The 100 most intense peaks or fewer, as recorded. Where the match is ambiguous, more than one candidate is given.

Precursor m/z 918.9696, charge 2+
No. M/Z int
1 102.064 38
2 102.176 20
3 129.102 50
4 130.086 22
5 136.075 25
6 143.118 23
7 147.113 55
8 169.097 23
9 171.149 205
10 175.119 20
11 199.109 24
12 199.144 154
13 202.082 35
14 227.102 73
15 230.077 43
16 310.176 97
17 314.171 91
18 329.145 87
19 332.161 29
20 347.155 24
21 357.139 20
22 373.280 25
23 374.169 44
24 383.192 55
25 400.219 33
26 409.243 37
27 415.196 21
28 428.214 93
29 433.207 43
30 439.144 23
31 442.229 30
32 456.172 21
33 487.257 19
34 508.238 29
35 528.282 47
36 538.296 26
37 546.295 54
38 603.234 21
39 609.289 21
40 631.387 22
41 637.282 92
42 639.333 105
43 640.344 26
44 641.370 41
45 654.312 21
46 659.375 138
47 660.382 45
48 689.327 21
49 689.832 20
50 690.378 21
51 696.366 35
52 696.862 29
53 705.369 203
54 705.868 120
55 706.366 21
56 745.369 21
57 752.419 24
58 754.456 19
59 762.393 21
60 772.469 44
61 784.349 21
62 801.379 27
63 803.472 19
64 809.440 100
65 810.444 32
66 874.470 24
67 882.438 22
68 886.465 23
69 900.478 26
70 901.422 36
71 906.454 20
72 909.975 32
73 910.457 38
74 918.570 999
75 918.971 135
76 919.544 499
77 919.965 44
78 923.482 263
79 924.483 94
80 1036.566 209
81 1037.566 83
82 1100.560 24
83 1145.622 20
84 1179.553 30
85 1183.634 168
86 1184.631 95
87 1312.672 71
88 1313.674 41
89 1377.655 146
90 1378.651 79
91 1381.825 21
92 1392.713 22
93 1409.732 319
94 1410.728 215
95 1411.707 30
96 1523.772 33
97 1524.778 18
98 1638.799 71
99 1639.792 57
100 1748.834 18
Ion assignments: {"129.102": "y1-H2O", "130.086": "y1-NH3", "136.075": "imm Y", "147.113": "y1", "171.149": "a2", "199.109": "PE-CO internal", "199.144": "b2", "202.082": "DN-CO internal", "227.102": "PE internal", "230.077": "DN internal", "310.176": "y2", "314.171": "b3", "329.145": "VDN internal", "374.169": "PEF internal", "400.219": "a4", "409.243": "y3", "428.214": "b4", "456.172": "DNPE internal", "487.257": "PEFI internal", "508.238": "b5-NH3", "637.282": "b6-NH3", "639.333": "y5", "654.312": "b6", "696.366": "y12-H2O^2", "696.862": "y12-H2O^2 isotope", "705.369": "y12^2", "705.868": "y12^2 isotope", "706.366": "y12^2 2nd isotope", "752.419": "y6", "762.393": "y13^2", "784.349": "b7-NH3", "801.379": "b7", "809.440": "y7", "810.444": "y7 isotope", "906.454": "y8-NH3", "909.975": "parent-H2O^2", "910.457": "parent-NH3^2", "918.971": "parent^2", "923.482": "y8", "924.483": "y8 isotope", "1036.566": "y9", "1037.566": "y9 isotope", "1183.634": "y10", "1184.631": "y10 isotope", "1312.672": "y11", "1313.674": "y11 isotope", "1392.713": "y12-NH3", "1409.732": "y12", "1410.728": "y12 isotope", "1523.772": "y13", "1524.778": "y13 isotope", "1638.799": "y14", "1639.792": "y14 isotope"}
Hits:
* VVDNPEFINGITEVYK - 99%
Modified residues: none | Chemical formula: C84H129N19O27 | Monoisotopic mass: 1835.9305 Da | Precursor error: -3.2 ppm

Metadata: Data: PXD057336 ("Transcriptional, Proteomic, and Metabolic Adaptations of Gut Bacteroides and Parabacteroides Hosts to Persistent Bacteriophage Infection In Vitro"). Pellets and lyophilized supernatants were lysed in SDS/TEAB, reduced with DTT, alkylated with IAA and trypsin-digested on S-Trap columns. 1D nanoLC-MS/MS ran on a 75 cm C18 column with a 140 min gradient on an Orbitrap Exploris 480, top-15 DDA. Digestion enzyme: trypsin. Mass spectrometer: Orbitrap Exploris 480. Fragmentation method: HCD.